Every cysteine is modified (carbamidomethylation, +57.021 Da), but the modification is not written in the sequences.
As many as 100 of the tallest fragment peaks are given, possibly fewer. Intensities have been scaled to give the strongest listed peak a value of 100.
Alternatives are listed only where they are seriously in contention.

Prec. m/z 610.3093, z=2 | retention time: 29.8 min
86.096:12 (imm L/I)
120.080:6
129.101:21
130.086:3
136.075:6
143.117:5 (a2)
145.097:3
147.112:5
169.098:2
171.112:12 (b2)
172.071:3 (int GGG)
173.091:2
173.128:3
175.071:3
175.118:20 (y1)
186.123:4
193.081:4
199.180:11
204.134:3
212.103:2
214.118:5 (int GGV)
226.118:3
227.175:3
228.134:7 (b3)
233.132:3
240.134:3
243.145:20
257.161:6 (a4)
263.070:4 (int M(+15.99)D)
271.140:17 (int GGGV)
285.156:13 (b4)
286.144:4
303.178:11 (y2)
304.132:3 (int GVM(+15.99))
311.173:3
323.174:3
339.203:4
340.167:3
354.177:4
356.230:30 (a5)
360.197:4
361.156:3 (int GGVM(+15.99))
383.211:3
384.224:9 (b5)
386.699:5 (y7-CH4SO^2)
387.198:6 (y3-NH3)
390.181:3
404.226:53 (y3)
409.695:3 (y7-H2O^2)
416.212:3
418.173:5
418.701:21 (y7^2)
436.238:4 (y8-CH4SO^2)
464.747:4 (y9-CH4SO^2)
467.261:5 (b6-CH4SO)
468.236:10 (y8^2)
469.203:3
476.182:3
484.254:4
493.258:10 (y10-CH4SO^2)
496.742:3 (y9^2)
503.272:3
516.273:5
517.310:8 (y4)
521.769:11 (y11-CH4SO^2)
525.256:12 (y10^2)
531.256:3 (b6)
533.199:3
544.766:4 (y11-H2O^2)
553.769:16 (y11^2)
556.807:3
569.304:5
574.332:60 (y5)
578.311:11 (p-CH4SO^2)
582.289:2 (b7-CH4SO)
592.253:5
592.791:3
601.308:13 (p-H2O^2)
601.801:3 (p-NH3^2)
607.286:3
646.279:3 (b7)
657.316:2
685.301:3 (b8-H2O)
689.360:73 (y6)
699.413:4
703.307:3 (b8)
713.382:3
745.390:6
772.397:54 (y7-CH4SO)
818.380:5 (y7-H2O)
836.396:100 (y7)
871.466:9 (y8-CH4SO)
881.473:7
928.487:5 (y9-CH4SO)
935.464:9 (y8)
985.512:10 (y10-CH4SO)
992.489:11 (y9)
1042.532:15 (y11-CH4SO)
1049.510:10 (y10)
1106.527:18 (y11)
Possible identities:
1. LGGGVM(+15.99)DGITQR (almost certain)
Modifications: oxidation on M6; Elemental formula: C49H86N16O18S; Monoisotopic mass: 1218.6027 Da; Intensity explained: 78%; Cleavages seen: 11 of 11; Taxon: Pisum sativum; Residues whose order the peaks leave open: none

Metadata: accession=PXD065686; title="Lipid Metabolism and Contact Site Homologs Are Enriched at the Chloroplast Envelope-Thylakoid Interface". The sample was prepared from Lathyrus oleraceus. Sample conditions: material: chloroplast membrane fraction; extract: sucrose gradient membrane fraction, in-gel tryptic digest. The protease here was trypsin. Run on Orbitrap Eclipse.